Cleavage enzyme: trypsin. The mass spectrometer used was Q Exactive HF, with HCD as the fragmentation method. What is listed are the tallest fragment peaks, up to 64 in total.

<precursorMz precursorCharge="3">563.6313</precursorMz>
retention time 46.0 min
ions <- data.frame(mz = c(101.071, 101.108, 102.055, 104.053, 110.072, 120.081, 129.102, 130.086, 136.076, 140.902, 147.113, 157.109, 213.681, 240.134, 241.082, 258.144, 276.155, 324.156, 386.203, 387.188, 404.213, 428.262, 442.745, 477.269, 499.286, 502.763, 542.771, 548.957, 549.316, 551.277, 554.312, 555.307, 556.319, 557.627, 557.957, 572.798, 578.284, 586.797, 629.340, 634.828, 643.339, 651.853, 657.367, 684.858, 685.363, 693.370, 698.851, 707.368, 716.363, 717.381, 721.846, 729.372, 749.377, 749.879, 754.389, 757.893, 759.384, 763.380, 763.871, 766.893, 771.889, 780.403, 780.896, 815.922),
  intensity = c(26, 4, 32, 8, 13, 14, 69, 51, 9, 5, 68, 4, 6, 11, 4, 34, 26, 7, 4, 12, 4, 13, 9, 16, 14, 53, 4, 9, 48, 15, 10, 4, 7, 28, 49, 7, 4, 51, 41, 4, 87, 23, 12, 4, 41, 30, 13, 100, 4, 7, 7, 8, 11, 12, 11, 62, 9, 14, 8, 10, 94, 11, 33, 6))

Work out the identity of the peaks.
147.11 [y1 +K], 276.16 [y2 +E], 404.21 [y3 +Q], 717.38 [y6 +EAL], 502.76 [y8^2 +MR], 716.36 [y12^2], 766.89 [y13^2 +T], 428.26 [b4], 556.32 [b5 +Q], 685.36 [b6 +E], 551.28 [b9^2 +MRE], 586.80 [b10^2 +A], 643.34 [b11^2 +L], 707.37 [b12^2 +Q], 771.89 [b13^2 +E], 129.10 [y1-H2O], 130.09 [y1-NH3], 258.14 [y2-H2O], 386.20 [y3-H2O], 387.19 [y3-NH3], 499.29 [y4-H2O], 757.89 [y13-H2O^2], 578.28 [b10-NH3^2], 634.83 [b11-NH3^2], 698.85 [b12-NH3^2], 763.38 [b13-NH3^2], 657.37 [a6], 557.63 [precursor-H2O^3], 557.96 [precursor-NH3^3], 101.07 [immonium Q], 101.11 [immonium K], 102.06 [immonium E], 104.05 [immonium M]

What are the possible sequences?
RTGIQEMREALQEK (confidence 0.99)